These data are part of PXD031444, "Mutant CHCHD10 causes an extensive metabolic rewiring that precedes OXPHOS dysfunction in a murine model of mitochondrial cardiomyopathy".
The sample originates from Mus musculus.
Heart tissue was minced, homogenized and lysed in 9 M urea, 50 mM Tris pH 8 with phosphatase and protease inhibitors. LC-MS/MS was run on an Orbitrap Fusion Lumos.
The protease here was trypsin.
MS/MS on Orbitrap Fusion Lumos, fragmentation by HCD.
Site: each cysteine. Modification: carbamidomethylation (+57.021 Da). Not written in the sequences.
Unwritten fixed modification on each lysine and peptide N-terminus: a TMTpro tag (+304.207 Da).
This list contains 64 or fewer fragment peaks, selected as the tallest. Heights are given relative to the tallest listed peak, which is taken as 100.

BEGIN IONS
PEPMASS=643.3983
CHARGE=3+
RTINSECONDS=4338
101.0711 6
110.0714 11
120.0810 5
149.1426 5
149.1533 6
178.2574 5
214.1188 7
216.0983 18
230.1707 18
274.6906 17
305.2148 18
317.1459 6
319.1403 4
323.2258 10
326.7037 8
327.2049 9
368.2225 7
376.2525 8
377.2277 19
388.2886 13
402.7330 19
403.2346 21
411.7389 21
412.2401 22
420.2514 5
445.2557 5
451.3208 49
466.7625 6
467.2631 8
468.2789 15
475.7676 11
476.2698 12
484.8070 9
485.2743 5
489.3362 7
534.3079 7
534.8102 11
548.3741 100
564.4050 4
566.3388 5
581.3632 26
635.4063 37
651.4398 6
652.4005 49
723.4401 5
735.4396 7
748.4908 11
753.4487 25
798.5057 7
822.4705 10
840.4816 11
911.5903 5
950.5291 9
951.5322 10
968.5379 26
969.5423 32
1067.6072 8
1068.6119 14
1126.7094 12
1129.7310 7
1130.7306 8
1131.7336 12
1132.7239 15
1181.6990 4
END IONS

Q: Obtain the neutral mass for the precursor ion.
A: Take the m/z, subtract 1.00728, multiply what remains by 3, and you get 1927.173 Da.

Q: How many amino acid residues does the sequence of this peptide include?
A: 12 residues in total.

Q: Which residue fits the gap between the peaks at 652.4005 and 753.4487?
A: Gap of 101.0482 observed, consistent with residue mass 101.0477 for threonine (T).

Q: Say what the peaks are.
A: {"451.3208": "y1", "548.3741": "y2", "274.6906": "y2(2+)", "635.4063": "y3", "748.4908": "y4", "468.2789": "b1", "581.3632": "b2", "652.4005": "b3", "753.4487": "b4", "840.4816": "b5", "968.5379": "b6", "1067.6072": "b7", "735.4396": "b4-H2O", "822.4705": "b5-H2O", "950.5291": "b6-H2O", "216.0983": "internal SQ", "317.1459": "internal TSQ", "101.0711": "imm. Q", "305.2148": "tag ion", "951.5322": "b6-H2O 13C", "969.5423": "b6 13C"}

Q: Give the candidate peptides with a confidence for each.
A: YLATSQVLLSPK (99%)

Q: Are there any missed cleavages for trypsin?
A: There are none.

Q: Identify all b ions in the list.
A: b1, b2, b3, b4, b5, b6 and b7.